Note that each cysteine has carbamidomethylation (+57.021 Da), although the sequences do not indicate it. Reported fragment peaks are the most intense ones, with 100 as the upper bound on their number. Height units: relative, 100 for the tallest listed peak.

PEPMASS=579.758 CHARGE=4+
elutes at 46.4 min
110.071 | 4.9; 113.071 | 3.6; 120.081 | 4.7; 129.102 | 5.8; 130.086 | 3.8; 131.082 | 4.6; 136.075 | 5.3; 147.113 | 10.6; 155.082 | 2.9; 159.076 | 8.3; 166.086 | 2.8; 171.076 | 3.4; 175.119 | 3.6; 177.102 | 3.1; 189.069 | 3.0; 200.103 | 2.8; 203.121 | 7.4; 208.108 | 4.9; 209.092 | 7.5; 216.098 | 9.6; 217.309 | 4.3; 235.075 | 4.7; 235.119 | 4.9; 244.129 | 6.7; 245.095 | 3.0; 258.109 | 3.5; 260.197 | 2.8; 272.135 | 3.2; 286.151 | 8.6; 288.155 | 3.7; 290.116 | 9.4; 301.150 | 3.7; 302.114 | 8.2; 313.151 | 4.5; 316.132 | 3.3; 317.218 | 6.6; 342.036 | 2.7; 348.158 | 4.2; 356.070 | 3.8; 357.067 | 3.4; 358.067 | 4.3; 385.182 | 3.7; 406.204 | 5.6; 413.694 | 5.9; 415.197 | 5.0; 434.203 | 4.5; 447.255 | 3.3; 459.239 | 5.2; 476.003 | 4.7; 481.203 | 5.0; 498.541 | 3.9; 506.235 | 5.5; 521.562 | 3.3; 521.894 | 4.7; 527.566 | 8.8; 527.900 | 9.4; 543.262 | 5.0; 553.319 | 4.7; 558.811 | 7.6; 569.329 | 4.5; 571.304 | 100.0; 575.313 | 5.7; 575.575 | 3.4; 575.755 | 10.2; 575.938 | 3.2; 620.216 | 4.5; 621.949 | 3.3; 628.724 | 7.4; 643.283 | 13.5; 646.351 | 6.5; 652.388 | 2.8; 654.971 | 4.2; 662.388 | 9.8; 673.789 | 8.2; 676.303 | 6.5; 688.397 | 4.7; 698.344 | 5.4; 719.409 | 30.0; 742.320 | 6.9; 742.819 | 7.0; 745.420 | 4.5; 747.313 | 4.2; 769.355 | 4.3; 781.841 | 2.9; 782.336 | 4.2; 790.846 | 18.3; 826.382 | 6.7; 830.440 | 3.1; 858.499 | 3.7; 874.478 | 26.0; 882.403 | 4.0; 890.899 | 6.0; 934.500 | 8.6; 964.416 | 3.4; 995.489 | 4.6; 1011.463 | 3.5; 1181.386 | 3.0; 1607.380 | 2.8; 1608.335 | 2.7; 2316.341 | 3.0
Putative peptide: TGMVM(ox)SLPHGYDGQGPEHSSGR (prob. 0.98)
Formula: C95H146N30O34S2; Monoisotopic mass: 2315.0059 Da; Intensity explained: 27%; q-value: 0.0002; Species: Phaffia rhodozyma; Precursor neutral mass: 2315.003 Da; Order not shown by the fragments: T1-G2, S6-L7, G10-D12, G13-Q14, P16-E17, S19-G21
Annotation:
* 110.071 = immonium H
* 131.082 = a(2)
* 136.075 = immonium Y
* 159.076 = b(2)
* 175.119 = y(1)
* 272.135 = y(5)++
* 290.116 = b(3)
* 348.158 = int(M(ox)SL)
* 385.182 = y(7)++
* 406.204 = y(4)
* 413.694 = y(8)++
* 506.235 = y(10)++
* 527.566 = y(15)+++
* 527.900 = y(15)+++ isotope
* 543.262 = y(5)
* 643.283 = y(18)+++
* 673.789 = y(13)++
* 676.303 = y(19)+++
* 742.320 = y(14)++
* 742.819 = y(14)++ isotope
* 769.355 = y(7)
* 781.841 = y(15)-H2O++
* 782.336 = y(15)-NH3++
* 790.846 = y(15)++
* 826.382 = y(8)
* 890.899 = y(17)++
* 964.416 = y(18)++
* 1011.463 = y(10)
Apparently also in the isolation window: QPSQGPTFGIK, charge 2, m/z 580.31; its peaks: y(1) 147.113, y(2) 260.197, b(3) 313.151, y(3) 317.218, y(6) 662.388, y(7) 719.409, y(9) 934.500

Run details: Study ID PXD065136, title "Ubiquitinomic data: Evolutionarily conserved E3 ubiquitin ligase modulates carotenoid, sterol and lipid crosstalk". The sample was prepared from Phaffia rhodozyma. Sample details: strain: CBS 6938; genotype: wild type; material: cells; time: 12 h culture; extract: K-ε-GG ubiquitin remnant peptide enrichment. The proteins had been digested by trypsin. Instrument: Q Exactive HF-X (fragmentation by HCD).